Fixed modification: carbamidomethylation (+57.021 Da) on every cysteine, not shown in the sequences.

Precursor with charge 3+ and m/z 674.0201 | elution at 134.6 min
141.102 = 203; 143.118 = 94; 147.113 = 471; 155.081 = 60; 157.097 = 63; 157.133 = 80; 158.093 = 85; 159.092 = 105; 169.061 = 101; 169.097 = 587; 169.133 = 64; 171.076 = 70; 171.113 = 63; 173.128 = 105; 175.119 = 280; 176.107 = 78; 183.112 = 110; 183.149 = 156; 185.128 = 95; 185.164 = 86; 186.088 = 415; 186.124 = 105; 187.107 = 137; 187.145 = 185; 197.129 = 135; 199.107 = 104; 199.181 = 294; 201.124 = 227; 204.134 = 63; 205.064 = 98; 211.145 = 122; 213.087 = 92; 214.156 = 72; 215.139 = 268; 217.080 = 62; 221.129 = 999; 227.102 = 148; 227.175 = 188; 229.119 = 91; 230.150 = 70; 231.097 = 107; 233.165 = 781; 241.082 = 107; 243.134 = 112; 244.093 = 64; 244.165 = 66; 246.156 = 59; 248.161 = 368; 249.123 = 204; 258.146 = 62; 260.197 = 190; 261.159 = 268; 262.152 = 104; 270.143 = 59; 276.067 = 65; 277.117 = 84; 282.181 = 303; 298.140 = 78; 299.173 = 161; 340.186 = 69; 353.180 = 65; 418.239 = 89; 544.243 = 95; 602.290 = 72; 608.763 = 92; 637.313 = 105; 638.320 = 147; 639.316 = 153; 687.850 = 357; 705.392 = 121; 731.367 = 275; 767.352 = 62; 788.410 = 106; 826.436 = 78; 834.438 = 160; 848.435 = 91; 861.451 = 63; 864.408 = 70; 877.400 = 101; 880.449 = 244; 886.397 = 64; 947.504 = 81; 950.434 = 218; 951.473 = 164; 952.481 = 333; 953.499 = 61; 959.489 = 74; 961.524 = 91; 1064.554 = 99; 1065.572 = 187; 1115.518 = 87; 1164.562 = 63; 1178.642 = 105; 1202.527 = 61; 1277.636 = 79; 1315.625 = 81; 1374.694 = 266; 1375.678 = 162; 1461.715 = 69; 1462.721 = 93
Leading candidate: no peptide assigned

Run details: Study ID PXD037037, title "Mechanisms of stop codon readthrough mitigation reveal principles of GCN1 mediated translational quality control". Species in the dataset: Caenorhabditis elegans and Homo sapiens. Cleaved with trypsin. Spectra from Q Exactive HF, fragmentation method HCD.